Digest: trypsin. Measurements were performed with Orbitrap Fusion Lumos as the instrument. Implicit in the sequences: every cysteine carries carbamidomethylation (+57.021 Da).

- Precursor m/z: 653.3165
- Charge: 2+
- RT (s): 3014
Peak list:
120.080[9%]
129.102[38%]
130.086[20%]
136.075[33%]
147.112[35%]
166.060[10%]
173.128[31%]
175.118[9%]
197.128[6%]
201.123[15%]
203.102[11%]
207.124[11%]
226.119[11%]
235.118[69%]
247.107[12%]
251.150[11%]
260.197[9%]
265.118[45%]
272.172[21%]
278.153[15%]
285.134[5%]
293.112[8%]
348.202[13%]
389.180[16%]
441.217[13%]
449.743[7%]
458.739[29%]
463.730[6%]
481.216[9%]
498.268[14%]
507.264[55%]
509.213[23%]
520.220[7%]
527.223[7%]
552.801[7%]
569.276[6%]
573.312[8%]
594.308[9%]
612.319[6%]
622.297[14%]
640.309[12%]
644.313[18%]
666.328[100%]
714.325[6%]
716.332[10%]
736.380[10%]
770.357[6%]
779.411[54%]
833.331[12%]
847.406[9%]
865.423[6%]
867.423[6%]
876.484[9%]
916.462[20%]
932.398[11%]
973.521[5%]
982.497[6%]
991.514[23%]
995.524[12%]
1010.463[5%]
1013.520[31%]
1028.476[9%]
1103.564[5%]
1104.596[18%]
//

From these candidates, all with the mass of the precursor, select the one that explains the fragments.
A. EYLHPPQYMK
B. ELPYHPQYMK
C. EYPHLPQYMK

C, that is, EYPHLPQYMK. Matched fragment ions of the b and y series: 11 for A, 8 for B and 15 for C.

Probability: 0.99
Ion assignments: 666.328 (y_5), 235.118 (internal-PH), 507.264 (y_8++), 779.411 (y_6), 265.118 (a_2), 129.102 (y_1-H2O), 147.112 (y_1), 136.075 (imm Y), 1013.520 (y_8), 458.739 (y_7++), 509.213 (b_4-H2O), 916.462 (y_7), 130.086 (y_1-NH3), 644.313 (precursor-H2O++), 389.180 (internal-PQY), 278.153 (y_2), 622.297 (b_5-H2O), 441.217 (y_3), 348.202 (internal-PHL), 640.309 (b_5), 207.124 (internal-PH-CO), 251.150 (internal-HL), 226.119 (internal-PQ), 736.380 (internal-PHLPQY), 847.406 (b_7-H2O), 1028.476 (b_8), 293.112 (b_2), 573.312 (internal-PHLPQ), 520.220 (internal-PQYM), 527.223 (b_4), 865.423 (b_7), 569.276 (y_4), 1010.463 (b_8-H2O)